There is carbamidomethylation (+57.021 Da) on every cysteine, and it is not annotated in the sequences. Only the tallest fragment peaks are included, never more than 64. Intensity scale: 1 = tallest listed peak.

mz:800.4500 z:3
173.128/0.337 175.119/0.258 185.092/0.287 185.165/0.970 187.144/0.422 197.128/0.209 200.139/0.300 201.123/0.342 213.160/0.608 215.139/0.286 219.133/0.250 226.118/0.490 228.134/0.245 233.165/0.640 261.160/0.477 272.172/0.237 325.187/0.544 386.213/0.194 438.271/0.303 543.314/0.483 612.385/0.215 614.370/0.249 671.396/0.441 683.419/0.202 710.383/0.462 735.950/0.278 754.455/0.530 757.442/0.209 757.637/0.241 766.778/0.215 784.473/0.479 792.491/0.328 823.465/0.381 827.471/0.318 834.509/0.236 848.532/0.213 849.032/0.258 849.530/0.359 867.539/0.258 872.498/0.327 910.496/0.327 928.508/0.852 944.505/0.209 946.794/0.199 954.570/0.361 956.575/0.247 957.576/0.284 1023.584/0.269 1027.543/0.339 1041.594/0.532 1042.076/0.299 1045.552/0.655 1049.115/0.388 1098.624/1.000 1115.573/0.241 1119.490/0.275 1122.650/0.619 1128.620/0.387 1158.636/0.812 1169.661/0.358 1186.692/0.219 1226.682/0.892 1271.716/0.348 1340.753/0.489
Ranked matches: {"KLCVLGLCTLISLGEAKPQVLS": 0.99}
Share of listed intensity explained: 34%
Cleavages seen: 11 of 21
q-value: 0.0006
From protein: GH01576p (msk, Q86NK4)
Position in protein: 832-853
Taxon: Drosophila melanogaster
Peptide ends: one end was not made by the enzyme
Residues whose order the peaks leave open: K1-L5, G14-K17, P18-V20, L21-S22
Peak identities: {"201.123": "y2-H2O", "219.133": "y2", "325.187": "internal-PQV", "438.271": "internal-PQVL", "543.314": "y5", "614.370": "b5", "671.396": "b6", "784.473": "b7", "910.496": "y9-H2O", "928.508": "y9", "944.505": "b8", "1023.584": "y10-H2O", "1027.543": "b9-H2O", "1041.594": "y10", "1045.552": "b9", "1128.620": "y11", "1158.636": "b10", "1271.716": "b11", "1340.753": "b12-H2O"}

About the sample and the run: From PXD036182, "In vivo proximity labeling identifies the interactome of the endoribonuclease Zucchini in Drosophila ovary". Organism(s): Drosophila melanogaster. Sample conditions: material: ovary; genotype: transgenic Zucchini-TurboID; treatment: bait: Zucchini-TurboID; extract: streptavidin-enriched biotinylated peptides. The proteins had been digested by trypsin. Peptides were fragmented with HCD and the spectra were recorded on Orbitrap Eclipse.